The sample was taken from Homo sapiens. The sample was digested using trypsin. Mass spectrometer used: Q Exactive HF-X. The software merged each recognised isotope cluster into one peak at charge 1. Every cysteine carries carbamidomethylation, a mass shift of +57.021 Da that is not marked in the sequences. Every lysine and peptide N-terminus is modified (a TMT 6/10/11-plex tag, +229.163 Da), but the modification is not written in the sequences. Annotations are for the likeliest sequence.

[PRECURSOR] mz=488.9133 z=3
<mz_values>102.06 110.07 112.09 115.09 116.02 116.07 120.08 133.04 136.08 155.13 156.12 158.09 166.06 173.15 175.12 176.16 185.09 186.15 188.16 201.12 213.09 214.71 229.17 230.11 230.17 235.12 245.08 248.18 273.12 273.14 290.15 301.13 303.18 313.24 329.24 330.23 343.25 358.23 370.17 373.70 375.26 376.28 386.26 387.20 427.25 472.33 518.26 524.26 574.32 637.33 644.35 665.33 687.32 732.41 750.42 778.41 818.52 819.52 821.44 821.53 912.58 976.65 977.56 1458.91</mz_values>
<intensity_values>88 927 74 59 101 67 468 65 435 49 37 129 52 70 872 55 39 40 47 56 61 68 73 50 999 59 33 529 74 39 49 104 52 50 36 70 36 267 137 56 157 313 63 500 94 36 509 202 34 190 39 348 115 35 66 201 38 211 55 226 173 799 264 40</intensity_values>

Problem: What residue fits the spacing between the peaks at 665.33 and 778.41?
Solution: Observed 113.08, residue mass 113.08, matched to leucine or isoleucine (L/I).

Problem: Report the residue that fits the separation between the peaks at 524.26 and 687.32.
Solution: Gap 163.06: tyrosine (Y), residue mass 163.06.

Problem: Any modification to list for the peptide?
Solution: No, nothing to report.

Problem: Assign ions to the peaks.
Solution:
| m/z | ion |
|---|---|
| 175.12 | y1 |
| 290.15 | y2 |
| 387.20 | y3 |
| 524.26 | y4 |
| 687.32 | y5 |
| 358.23 | b1 |
| 518.26 | b2 |
| 665.33 | b3 |
| 778.41 | b4 |
| 158.09 | y1-NH3 |
| 273.12 | y2-NH3 |
| 370.17 | y3-NH3 |
| 330.23 | a1 |
| 637.33 | a3 |
| 750.42 | a4 |
| 185.09 | internal PD-CO |
| 213.09 | internal PD |
| 235.12 | internal HP |
| 273.14 | internal YH-CO |
| 301.13 | internal YH |
| 110.07 | immonium H |
| 112.09 | immonium R-NH3 |
| 120.08 | immonium F |
| 133.04 | immonium C(cam) |
| 136.08 | immonium Y |
| 230.17 | tag ion |

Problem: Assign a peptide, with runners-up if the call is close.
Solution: QCFLYHPDR, near certain, 99%

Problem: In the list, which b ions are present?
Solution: b1, b2, b3 and b4.

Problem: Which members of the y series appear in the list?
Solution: y1, y2, y3, y4 and y5.

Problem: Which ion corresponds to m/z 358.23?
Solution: At m/z 358.23 the ion is b1, which denotes the first residue (Q), charge 1+.

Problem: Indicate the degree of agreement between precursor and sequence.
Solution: By calculation the m/z is 488.9134, which means an error of -0.1 ppm.